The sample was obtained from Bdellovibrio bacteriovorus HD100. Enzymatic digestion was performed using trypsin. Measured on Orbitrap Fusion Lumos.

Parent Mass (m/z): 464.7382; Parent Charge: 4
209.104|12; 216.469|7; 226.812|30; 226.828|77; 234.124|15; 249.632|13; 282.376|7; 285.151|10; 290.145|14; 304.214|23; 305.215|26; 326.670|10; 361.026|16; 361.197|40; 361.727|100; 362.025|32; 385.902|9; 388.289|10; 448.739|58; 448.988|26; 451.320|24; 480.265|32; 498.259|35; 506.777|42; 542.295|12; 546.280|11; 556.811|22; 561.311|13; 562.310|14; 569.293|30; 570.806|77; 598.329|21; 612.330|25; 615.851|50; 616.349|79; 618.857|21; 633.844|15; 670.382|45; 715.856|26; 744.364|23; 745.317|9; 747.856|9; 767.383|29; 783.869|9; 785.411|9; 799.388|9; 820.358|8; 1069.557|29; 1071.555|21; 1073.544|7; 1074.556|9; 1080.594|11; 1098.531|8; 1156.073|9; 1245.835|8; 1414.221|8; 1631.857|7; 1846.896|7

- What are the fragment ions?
  249.632 -> y3++, 285.151 -> y4++, 305.215 -> tag ion, 361.197 -> y2+, 448.739 -> p-CH4SO++++, 448.988 -> p-CH4SO++++ iso1, 498.259 -> y3+, 506.777 -> b7++, 542.295 -> b8++, 569.293 -> y4+, 570.806 -> b9++, 715.856 -> y13-CH4SO++, 747.856 -> y13++

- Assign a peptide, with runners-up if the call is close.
    (tmtpro)-GPNRPGEAGM(ox)AHWR [99%]

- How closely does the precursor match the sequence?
  Calculation gives m/z 464.7381, hence an error of +0.3 ppm.